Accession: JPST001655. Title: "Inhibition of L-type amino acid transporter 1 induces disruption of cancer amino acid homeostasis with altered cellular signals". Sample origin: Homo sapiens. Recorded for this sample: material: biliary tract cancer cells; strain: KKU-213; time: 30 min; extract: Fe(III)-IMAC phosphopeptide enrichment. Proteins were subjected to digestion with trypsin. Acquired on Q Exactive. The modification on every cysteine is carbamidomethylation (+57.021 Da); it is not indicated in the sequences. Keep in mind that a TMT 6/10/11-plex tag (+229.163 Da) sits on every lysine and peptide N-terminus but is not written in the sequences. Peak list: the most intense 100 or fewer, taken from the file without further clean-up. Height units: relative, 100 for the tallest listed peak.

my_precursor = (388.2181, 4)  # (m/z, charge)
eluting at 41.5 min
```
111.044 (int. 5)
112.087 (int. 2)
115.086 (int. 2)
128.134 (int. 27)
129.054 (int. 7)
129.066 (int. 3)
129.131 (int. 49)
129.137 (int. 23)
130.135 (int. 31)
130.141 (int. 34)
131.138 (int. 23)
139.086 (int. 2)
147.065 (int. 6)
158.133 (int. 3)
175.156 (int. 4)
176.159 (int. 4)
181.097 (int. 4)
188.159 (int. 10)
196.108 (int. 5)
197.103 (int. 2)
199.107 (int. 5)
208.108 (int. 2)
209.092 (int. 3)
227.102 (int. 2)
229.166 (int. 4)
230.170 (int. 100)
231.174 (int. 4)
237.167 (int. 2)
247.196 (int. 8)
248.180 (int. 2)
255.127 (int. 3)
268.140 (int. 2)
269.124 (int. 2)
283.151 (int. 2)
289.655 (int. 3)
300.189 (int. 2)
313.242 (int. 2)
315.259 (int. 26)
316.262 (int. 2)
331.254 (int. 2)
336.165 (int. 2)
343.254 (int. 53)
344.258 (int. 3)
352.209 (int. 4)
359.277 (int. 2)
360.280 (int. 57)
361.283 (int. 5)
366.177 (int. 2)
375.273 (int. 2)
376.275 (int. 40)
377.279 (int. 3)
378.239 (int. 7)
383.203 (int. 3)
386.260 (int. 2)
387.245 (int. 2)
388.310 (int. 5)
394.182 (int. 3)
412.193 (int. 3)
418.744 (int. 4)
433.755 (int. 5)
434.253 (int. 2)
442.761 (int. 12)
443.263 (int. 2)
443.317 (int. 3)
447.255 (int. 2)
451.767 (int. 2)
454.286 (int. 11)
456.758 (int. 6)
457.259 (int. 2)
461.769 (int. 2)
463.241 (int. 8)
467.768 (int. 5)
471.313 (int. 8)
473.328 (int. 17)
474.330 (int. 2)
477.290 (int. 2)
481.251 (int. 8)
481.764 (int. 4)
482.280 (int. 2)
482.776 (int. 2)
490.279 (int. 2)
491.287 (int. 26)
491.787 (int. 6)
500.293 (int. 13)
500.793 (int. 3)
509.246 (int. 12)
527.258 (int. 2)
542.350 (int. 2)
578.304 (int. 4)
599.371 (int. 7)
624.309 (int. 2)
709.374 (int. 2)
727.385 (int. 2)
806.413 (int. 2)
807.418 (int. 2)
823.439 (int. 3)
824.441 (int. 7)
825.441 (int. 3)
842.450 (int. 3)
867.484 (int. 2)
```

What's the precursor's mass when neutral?
The calculation (m/z − 1.00728) × 4 returns 1548.843 Da.

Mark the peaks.
376.275 y1 +K, 473.328 y2 +P, 237.167 y2++, 343.254 b1 +L, 471.313 b2 +Q, 542.350 y3-H3PO4, 599.371 y4-H3PO4, 300.189 y4-H3PO4++, 378.239 y5-H3PO4++, 442.761 y6-H3PO4++, 491.287 y7-H3PO4++, 454.286 b2-NH3, 418.744 b5-NH3++, 447.255 b6-NH3++, 490.279 b7-H3PO4++, 315.259 a1, 443.317 a2, 383.203 int(PER), 112.087 imm. R-NH3, 230.170 cleaved tag, 128.134 tag reporter, 129.131 tag reporter, 129.137 tag reporter, 130.135 tag reporter, 130.141 tag reporter, 131.138 tag reporter, 231.174 cleaved tag isotope, 316.262 a1 isotope, 344.258 b1 isotope, 377.279 y1 isotope, 443.263 y6-H3PO4++ isotope, 474.330 y2 isotope, 491.787 y7-H3PO4++ isotope

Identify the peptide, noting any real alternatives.
LQPERGS[Phospho]PK
Confidence: very strong
Next best: none in contention